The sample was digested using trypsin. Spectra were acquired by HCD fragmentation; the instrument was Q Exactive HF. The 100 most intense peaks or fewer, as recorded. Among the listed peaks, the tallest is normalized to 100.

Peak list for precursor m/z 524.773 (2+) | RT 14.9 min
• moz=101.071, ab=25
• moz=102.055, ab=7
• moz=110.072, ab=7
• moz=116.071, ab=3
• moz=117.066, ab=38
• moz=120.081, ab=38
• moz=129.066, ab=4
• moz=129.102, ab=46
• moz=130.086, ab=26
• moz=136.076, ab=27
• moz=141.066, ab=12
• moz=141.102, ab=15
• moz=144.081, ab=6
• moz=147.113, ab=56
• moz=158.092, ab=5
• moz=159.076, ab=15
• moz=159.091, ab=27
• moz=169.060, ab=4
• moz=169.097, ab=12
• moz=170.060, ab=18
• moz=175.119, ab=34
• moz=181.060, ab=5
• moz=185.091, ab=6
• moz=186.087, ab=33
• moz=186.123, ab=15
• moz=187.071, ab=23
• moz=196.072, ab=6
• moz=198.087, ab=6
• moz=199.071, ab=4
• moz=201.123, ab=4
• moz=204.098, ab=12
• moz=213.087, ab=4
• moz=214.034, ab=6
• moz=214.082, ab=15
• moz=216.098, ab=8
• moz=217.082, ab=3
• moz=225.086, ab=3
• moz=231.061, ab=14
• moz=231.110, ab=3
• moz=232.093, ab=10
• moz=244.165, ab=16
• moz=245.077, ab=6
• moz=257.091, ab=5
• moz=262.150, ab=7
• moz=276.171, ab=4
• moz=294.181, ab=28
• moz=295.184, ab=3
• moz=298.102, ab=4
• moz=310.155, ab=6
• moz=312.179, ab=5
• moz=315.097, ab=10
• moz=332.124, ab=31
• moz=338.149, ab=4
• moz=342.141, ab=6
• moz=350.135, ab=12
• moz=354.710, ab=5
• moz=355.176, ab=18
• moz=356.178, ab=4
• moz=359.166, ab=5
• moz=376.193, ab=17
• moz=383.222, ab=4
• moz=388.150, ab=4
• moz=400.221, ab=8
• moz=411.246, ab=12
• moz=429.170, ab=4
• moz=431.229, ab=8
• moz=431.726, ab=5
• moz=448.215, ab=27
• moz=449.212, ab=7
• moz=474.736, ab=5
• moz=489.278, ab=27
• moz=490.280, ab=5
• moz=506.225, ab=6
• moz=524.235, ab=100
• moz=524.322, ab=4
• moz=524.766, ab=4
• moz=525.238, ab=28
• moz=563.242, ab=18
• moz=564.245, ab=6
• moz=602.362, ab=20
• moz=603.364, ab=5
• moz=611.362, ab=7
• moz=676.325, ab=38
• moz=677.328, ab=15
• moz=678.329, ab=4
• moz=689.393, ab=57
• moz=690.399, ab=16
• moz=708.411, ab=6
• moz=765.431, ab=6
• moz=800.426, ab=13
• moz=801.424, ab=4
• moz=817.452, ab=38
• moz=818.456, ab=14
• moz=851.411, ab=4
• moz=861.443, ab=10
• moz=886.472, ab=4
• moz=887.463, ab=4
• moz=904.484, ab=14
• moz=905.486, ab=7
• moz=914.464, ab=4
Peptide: (+57.02)-SSQSLLNSR (prob. 80%) or none of these (prob. 20%)
Observed mass: 1047.531 Da
Identified fragments: 689.393 [y6]; 817.452 [y7]; 117.066 [a1]; 175.119 [y1]; 489.278 [y4]; 101.071 [Q immonium]; 602.362 [y5]; 376.193 [y3]; 690.399 [y6 M+1]; 214.082 [b2-H2O]; 904.484 [y8]; 818.456 [y7 M+1]; 800.426 [y7-NH3]; 204.098 [a2]; 232.093 [b2]; 400.221 [y7-H2O++]; 262.150 [y2]; 905.486 [y8 M+1]; 342.141 [b3-H2O]; 359.166 [y3-NH3]; 158.092 [y1-NH3]; 490.280 [y4 M+1]; 603.364 [y5 M+1]; 801.424 [y7-NH3 M+1]; 429.170 [b4-H2O]; 886.472 [y8-H2O]; 887.463 [y8-NH3]